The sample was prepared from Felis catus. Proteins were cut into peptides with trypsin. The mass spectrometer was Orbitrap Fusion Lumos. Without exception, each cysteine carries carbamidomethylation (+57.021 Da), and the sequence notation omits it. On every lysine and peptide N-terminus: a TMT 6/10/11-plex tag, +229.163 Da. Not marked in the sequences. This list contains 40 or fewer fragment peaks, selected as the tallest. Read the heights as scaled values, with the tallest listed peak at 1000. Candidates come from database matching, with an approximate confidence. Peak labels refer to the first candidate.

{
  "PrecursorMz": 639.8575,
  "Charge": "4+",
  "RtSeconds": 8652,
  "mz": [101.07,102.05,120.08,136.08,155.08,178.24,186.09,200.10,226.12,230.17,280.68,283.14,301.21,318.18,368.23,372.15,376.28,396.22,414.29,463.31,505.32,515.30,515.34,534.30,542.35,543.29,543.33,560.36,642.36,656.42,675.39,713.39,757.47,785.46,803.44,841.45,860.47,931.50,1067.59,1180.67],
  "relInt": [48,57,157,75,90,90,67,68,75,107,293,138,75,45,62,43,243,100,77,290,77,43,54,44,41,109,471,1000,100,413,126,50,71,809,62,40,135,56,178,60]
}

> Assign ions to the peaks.
376.28 y1 +K | 463.31 y2 +S | 560.36 y3 +P | 280.68 y3++ | 675.39 y4 +D | 803.44 y6 +GA | 860.47 y7 +G | 931.50 y8 +A | 301.21 b1 +A | 414.29 b2 +L | 543.33 b3 +E | 656.42 b4 +L | 785.46 b5 +E | 1067.59 b9 | 1180.67 b10 +L | 542.35 y3-H2O | 515.34 a3 | 757.47 a5 | 155.08 int(PG) | 186.09 int(GAG) | 200.10 int(AQ) | 226.12 int(PGA) | 283.14 int(PGAG) | 318.18 int(GLF) | 396.22 int(PGAGL) | 543.29 int(PGAGLF) | 101.07 Q immonium | 102.05 E immonium | 120.08 F immonium | 230.17 whole tag

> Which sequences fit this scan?
ALELEPGAGLFVAQAGGADPSK - very high

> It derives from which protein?
Thrombospondin-like N-terminal domain-containing protein (COL18A1, A0ABI7ZPG2), residues 380 to 401.